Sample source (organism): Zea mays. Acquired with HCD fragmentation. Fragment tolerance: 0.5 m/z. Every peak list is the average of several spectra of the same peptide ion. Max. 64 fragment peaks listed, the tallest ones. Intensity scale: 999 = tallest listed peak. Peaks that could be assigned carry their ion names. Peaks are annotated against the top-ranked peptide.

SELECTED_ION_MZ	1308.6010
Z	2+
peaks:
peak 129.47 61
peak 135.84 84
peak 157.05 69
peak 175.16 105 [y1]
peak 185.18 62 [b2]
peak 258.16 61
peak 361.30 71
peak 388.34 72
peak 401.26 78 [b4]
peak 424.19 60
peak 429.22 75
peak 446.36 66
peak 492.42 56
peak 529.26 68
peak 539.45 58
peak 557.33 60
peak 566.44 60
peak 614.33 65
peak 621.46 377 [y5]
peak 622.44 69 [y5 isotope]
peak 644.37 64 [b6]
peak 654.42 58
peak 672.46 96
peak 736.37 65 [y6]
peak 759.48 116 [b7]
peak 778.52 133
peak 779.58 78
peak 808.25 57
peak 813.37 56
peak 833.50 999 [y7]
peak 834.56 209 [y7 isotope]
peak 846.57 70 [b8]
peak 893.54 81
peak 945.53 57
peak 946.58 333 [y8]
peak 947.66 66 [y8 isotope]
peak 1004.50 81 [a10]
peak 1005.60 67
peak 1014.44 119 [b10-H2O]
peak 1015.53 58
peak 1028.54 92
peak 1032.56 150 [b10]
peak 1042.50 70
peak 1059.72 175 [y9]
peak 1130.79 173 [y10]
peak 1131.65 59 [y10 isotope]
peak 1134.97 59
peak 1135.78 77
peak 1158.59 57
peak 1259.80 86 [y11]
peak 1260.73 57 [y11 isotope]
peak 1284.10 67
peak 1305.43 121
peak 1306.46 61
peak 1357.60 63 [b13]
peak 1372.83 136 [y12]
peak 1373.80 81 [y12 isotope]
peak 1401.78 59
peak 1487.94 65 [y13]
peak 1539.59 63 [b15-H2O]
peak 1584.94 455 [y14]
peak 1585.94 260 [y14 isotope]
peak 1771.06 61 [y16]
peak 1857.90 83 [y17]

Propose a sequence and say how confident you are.
#1 SPSEDQDSGEPDLEALLPDGFLER (confidence 99%)

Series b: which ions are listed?
b2, b4, b6, b7, b8, b10 and b13.

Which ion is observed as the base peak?
The m/z 833.50 peak is y7, meaning the last 7 residues (PDGFLER), charge 1+.

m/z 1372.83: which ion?
Assignment for m/z 1372.83: y12, i.e. the last 12 residues (LEALLPDGFLER), charge 1+.

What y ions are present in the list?
y1, y5, y6, y7, y8, y9, y10, y11, y12, y13, y14, y16 and y17.